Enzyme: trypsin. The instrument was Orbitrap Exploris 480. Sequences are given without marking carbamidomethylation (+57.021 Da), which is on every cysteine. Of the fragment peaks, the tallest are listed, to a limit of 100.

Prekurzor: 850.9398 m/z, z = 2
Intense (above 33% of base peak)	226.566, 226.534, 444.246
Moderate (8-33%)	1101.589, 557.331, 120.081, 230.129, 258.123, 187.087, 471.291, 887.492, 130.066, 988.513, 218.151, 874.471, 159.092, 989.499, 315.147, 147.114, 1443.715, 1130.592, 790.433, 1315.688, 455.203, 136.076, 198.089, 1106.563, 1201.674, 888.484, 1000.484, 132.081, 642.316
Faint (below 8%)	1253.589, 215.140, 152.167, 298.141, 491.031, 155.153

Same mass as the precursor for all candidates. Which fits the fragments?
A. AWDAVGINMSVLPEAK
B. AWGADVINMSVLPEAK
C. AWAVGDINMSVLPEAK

B; AWGADVINMSVLPEAK. How many b and y ions match? 8 for A, 10 for B and 8 for C.

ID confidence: very strong
Peak labels: y1 +K = 147.114, y2 +A = 218.151, y4 +PE = 444.246, y5 +L = 557.331, y8 +MSV = 874.471, y9 +N = 988.513, y10 +I = 1101.589, y12 +DV = 1315.688, b2 +AW = 258.123, b3 +G = 315.147, a2 = 230.129, PEA internal = 298.141, immonium W = 159.092